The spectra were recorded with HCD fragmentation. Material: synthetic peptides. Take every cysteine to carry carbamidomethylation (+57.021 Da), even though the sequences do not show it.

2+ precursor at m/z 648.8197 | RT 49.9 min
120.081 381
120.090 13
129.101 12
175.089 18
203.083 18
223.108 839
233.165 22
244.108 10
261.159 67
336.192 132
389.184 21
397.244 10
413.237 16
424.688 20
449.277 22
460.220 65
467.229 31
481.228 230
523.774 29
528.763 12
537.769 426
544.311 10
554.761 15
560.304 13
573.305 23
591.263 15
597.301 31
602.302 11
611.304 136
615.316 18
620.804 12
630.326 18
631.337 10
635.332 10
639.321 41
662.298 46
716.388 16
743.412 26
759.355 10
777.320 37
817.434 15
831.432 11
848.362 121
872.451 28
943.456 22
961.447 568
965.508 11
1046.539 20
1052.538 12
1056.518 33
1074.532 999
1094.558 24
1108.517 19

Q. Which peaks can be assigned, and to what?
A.
y2	223.108
y3	336.192
y4	449.277
y6	635.332
y9	965.508
y10	1094.558
b2	203.083
b4	460.220
b5	591.263
b6	662.298
b7	777.320
b8	848.362
b8++	424.688
b9	961.447
b9++	481.228
b10	1074.532
b10++	537.769
b11++	611.304
b10-H2O	1056.518
b10-H2O++	528.763
b11-H2O++	602.302
a2	175.089
a10	1046.539
int. LF-CO	233.165
int. LF	261.159
int. MEK	389.184
int. DALL	413.237
immonium F	120.081

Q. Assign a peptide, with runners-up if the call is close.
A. AMEKMADALLFG
Certainty: near certain, 99%

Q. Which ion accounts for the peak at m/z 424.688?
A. The m/z 424.688 peak is b8++, meaning the first 8 residues (AMEKMADA), charge 2+.

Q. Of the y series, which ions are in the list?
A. y2, y3, y4, y6, y9 and y10.

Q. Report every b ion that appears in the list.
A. b2, b4, b5, b6, b7, b8, b9, b10 and b11.

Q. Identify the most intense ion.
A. The ion at m/z 1074.532 is b10, corresponding to the first 10 residues (AMEKMADALL), charge 1+.